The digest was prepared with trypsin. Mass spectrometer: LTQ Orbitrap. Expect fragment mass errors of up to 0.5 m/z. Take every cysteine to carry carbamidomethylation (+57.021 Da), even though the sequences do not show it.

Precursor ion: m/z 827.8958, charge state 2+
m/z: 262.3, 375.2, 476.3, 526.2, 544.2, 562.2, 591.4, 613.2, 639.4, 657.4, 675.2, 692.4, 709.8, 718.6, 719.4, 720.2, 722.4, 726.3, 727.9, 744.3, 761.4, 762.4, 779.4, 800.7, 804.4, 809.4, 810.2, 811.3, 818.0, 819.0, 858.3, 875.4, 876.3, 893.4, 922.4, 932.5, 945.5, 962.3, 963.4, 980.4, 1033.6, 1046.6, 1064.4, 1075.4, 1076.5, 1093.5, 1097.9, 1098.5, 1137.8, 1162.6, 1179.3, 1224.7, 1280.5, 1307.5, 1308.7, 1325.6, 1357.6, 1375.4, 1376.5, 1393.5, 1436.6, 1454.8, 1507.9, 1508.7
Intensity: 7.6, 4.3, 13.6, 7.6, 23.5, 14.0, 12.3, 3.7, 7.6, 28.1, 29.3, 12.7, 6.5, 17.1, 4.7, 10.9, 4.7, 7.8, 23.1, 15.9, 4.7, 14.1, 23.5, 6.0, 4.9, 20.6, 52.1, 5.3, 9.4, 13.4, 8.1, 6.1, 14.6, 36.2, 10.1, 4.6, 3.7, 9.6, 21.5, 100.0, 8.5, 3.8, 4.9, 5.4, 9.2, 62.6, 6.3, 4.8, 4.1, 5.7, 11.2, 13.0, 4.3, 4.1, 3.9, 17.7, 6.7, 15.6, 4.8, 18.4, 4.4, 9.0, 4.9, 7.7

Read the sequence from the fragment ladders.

For precursor m/z 827.8958 and charge 2+: neutral mass 1653.777 Da.

y ladder, read from the C-terminal end, beginning with water plus a proton (19.018):
y2 262.3: +243.3 = possibly D + K/Q, or E + N, or G + W, or R + S
y3 375.2: +112.9 = L/I
y4 476.3: +101.1 = T
y5 591.4: +115.1 = D
y6 692.4: +101.0 = T
y7 779.4: +87.0 = S
y8 893.4: +114.0 = N
y9 980.4: +87.0 = S
y10 1093.5: +113.1 = L/I
y11 1224.7: +131.2 = M
y12 1325.6: +100.9 = T
y13 1454.8: +129.2 = E
From the last y ion to the whole peptide (MH+): 200.0 = possibly A + E, or L/I + S, or T + V

Starting from a proton (1.007), the b series reads from the N-terminus:
b? 562.2: +561.2 = a gap, left open
b? 675.2: +113.0 = L/I
b? 762.4: +87.2 = S
b? 876.3: +113.9 = N
b? 963.4: +87.1 = S
b? 1064.4: +101.0 = T
b? 1179.3: +114.9 = D
b? 1280.5: +101.2 = T
b? 1393.5: +113.0 = L/I
b? 1508.7: +115.2 = D
From the final b ion to the full peptide (MH+, water subtracted): 128.1 = K/Q

That gives [gap 200.0]ETMLSNSTDTLD(K/Q); these steps do not settle the rest. I and L are not distinguished.

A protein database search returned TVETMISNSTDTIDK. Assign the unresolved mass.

- TV: calculated 200.116, observed 200.0
Peptide mass: 1653.777 Da (calculated).

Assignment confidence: very strong
Fragment assignments: 262.3: y2; 375.2: y3; 476.3: y4; 544.2: b5-H2O; 562.2: b5; 591.4: y5; 657.4: b6-H2O; 675.2: b6; 692.4: y6; 727.9: y13++; 744.3: b7-H2O; 761.4: y7-H2O; 762.4: b7; 779.4: y7; 819.0: precursor-H2O++; 858.3: b8-H2O; 875.4: y8-H2O; 876.3: b8; 893.4: y8; 945.5: b9-H2O; 962.3: y9-H2O; 963.4: b9; 980.4: y9; 1046.6: b10-H2O; 1064.4: b10; 1075.4: y10-H2O; 1076.5: y10-NH3; 1093.5: y10; 1162.6: b11-NH3; 1179.3: b11; 1224.7: y11; 1280.5: b12; 1307.5: y12-H2O; 1325.6: y12; 1375.4: b13-H2O; 1393.5: b13; 1436.6: y13-H2O; 1454.8: y13; 1508.7: b14